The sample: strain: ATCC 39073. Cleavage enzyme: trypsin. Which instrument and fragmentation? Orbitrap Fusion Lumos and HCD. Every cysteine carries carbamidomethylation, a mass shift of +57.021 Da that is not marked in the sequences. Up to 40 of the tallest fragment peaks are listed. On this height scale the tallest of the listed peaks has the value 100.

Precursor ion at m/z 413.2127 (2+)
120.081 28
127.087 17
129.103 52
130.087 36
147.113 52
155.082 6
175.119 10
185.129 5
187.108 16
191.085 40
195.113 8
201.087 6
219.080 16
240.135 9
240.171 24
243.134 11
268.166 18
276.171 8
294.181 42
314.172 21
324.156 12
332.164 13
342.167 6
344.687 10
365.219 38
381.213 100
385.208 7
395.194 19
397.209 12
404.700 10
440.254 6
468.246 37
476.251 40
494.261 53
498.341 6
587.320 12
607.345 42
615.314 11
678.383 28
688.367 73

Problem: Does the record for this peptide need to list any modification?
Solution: Yes. The peptide carries the following: oxidation on M1.

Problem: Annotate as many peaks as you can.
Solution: 120.08 F immonium | 129.10 y1-H2O | 130.09 y1-NH3 | 147.11 y1 | 155.08 b2-CH4SO | 185.13 internal AI | 191.09 a2 | 201.09 internal EA | 219.08 b2 | 243.13 internal IE | 268.17 b3-CH4SO | 276.17 y2-H2O | 294.18 y2 | 314.17 internal AIE | 332.16 b3 | 365.22 y3 | 381.21 parent-CH4SO^2 | 385.21 internal AIEA | 397.21 b4-CH4SO | 404.70 parent-NH3^2 | 468.25 b5-CH4SO | 476.25 y4-H2O | 494.26 y4 | 607.35 y5 | 615.31 b6-CH4SO | 678.38 y6

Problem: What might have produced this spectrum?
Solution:
1) M(ox)AIEAFK - almost certain

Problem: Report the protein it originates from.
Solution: Carbon monoxide dehydrogenase/acetyl-CoA synthase subunit beta (P27989), residues 403 to 409 (other genes whose proteins hold it: 1).

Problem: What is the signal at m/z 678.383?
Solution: Ion y6 is the peak at m/z 678.383: the last 6 residues (AIEAFK), charge 1+.

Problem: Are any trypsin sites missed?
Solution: It has none.

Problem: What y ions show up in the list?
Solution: y1, y2, y3, y4, y5 and y6.